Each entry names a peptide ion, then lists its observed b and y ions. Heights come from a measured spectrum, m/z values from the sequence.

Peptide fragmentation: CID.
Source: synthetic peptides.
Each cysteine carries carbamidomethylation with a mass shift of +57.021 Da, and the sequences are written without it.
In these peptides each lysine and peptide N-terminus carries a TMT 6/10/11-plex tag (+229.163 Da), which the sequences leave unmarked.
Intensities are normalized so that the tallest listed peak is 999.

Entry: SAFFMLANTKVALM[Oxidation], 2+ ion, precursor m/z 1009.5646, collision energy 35
388.239 [36] (b2) / 535.308 [107] (b3) / 682.376 [107] (b4) / 785.447 [357] (b10(2+)) / 813.417 [178] (b5)
834.981 [606] (b11(2+)) / 870.500 [999] (b12(2+)) / 907.548 [36] (y6) / 926.501 [963] (b6) / 997.538 [71] (b7)
1092.628 [107] (y8) / 1111.581 [71] (b8) / 1205.713 [71] (y9) / 1212.628 [36] (b9) / 1336.753 [71] (y10)

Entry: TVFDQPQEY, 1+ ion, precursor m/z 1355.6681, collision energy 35
430.286 [50] (b2) / 536.235 [30] (y4) / 577.355 [80] (b3) / 664.294 [10] (y5) / 692.382 [999] (b4)
820.440 [719] (b5) / 917.493 [40] (b6) / 1025.457 [10] (y8) / 1045.552 [120] (b7) / 1174.594 [440] (b8)

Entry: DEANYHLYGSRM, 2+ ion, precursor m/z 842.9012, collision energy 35
345.197 [454] (b1) / 450.213 [136] (y4) / 474.240 [272] (b2) / 480.225 [136] (b6(2+)) / 536.767 [227] (b7(2+))
545.277 [182] (b3) / 570.766 [45] (y9(2+)) / 606.285 [91] (y10(2+)) / 613.276 [182] (y5) / 646.809 [45] (b9(2+))
659.320 [409] (b4) / 670.806 [91] (y11(2+)) / 690.325 [91] (b10(2+)) / 726.360 [363] (y6) / 768.376 [908] (b11(2+))
822.383 [999] (b5) / 863.419 [272] (y7) / 959.442 [409] (b6) / 1026.483 [409] (y8) / 1072.526 [318] (b7)
1140.526 [318] (y9) / 1211.563 [318] (y10) / 1235.589 [136] (b8) / 1340.605 [182] (y11)

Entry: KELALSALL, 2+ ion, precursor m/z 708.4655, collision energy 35
450.800 [170] (b4(2+)) / 507.342 [260] (b5(2+)) / 550.858 [310] (b6(2+)) / 586.376 [709] (b7(2+)) / 587.376 [470] (y6)
642.918 [999] (b8(2+)) / 716.471 [20] (b2) / 829.503 [20] (y8) / 900.592 [40] (b4) / 1013.676 [40] (b5)
1100.708 [20] (b6) / 1171.745 [30] (b7)

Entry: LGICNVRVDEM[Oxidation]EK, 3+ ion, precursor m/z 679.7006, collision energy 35
376.276 [111] (y1) / 628.853 [999] (b9(2+)) / 652.354 [222] (y3) / 693.374 [222] (b10(2+)) / 781.396 [111] (y4)
847.924 [111] (y12(2+))

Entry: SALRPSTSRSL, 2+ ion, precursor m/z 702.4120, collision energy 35
317.202 [30] (b1) / 375.235 [20] (y3) / 388.239 [40] (b2) / 462.267 [20] (y4) / 501.323 [70] (b3)
515.298 [20] (b8(2+)) / 544.315 [40] (y10(2+)) / 563.315 [100] (y5) / 593.349 [809] (b9(2+)) / 636.865 [999] (b10(2+))
650.347 [50] (y6) / 657.424 [260] (b4) / 747.400 [380] (y7) / 841.509 [30] (b6) / 903.501 [20] (y8)
942.557 [20] (b7) / 1016.585 [10] (y9) / 1029.589 [20] (b8)

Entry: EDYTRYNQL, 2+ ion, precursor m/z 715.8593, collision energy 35
260.160 [20] (y2) / 359.213 [20] (b1) / 374.203 [20] (y3) / 397.711 [10] (y6(2+)) / 447.730 [20] (b5(2+))
474.240 [10] (b2) / 529.261 [40] (b6(2+)) / 537.267 [40] (y4) / 586.283 [290] (b7(2+)) / 637.303 [100] (b3)
650.312 [999] (b8(2+)) / 693.368 [100] (y5) / 794.416 [20] (y6) / 894.452 [30] (b5) / 1057.515 [90] (b6)
1171.558 [80] (b7)

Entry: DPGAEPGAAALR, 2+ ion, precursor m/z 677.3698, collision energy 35
345.197 [569] (b1) / 430.277 [10] (y4) / 499.271 [30] (b3) / 505.275 [20] (y11(2+)) / 570.308 [110] (b4)
655.389 [519] (y7) / 699.351 [350] (b5) / 784.431 [40] (y8) / 853.425 [20] (b7) / 855.468 [20] (y9)
912.490 [30] (y10) / 924.462 [30] (b8) / 995.500 [40] (b9) / 1009.543 [999] (y11) / 1066.537 [60] (b10)
1179.621 [50] (b11)

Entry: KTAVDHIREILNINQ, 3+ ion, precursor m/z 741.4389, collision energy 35
261.119 [59] (y2) / 344.742 [39] (b2(2+)) / 374.203 [20] (y3) / 380.260 [59] (b3(2+)) / 429.794 [39] (b4(2+))
487.308 [411] (b5(2+)) / 488.246 [235] (y4) / 555.837 [78] (b6(2+)) / 587.428 [39] (b1) / 601.330 [39] (y5)
612.379 [78] (b7(2+)) / 625.354 [39] (y10(2+)) / 682.868 [39] (y11(2+)) / 688.476 [59] (b2) / 690.430 [98] (b8(2+))
714.414 [78] (y6) / 754.951 [78] (b9(2+)) / 811.493 [216] (b10(2+)) / 818.444 [39] (y14(2+)) / 868.035 [392] (b11(2+))
925.057 [999] (b12(2+)) / 973.608 [176] (b5) / 981.599 [882] (b13(2+)) / 999.558 [39] (y8) / 1038.620 [882] (b14(2+))
1249.701 [98] (y10)

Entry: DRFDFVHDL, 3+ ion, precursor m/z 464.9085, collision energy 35
247.129 [149] (y2) / 382.200 [276] (b4(2+)) / 384.188 [64] (y3) / 446.714 [21] (y7(2+)) / 505.269 [468] (b6(2+))
573.798 [999] (b7(2+)) / 630.325 [85] (y5) / 631.312 [361] (b8(2+)) / 1009.530 [21] (b6)

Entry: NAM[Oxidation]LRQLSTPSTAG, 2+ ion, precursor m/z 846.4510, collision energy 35
432.209 [400] (y5) / 630.850 [400] (b9(2+)) / 722.893 [200] (b11(2+)) / 773.416 [799] (b12(2+)) / 808.935 [999] (b13(2+))
1260.693 [599] (b9)

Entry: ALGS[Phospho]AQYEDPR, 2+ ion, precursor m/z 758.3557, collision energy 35
272.172 [250] (y2) / 679.305 [20] (y5) / 709.348 [999] (b5) / 837.407 [10] (b6) / 878.400 [20] (y7)
1129.513 [20] (b8) / 1244.540 [370] (b9)

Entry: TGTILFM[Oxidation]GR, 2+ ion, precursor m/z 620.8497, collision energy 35
175.119 [14] (y1) / 232.140 [113] (y2) / 331.218 [324] (b1) / 376.710 [28] (y6(2+)) / 379.176 [42] (y3)
388.239 [141] (b2) / 489.287 [338] (b3) / 526.244 [127] (y4) / 602.371 [661] (b4) / 639.328 [253] (y5)
715.455 [999] (b5) / 752.412 [197] (y6) / 853.460 [141] (y7) / 862.524 [647] (b6) / 910.482 [450] (y8)
1009.559 [211] (b7) / 1066.580 [169] (b8)

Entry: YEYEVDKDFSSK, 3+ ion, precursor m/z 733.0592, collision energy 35
376.276 [70] (y1) / 393.234 [50] (b1) / 463.308 [40] (y2) / 522.276 [130] (b2) / 550.340 [60] (y3)
585.350 [999] (y6(2+)) / 642.864 [90] (y7(2+)) / 685.339 [50] (b3) / 692.398 [180] (y8(2+)) / 693.371 [90] (b7(2+))
697.408 [350] (y4) / 750.885 [400] (b8(2+)) / 756.919 [40] (y9(2+)) / 812.435 [50] (y5) / 814.382 [110] (b4)
824.419 [80] (b9(2+)) / 838.451 [190] (y10(2+)) / 867.935 [30] (b10(2+)) / 902.972 [120] (y11(2+)) / 911.451 [30] (b11(2+))
913.450 [40] (b5) / 1028.477 [420] (b6) / 1169.693 [10] (y6) / 1500.762 [10] (b8) / 1647.831 [10] (b9)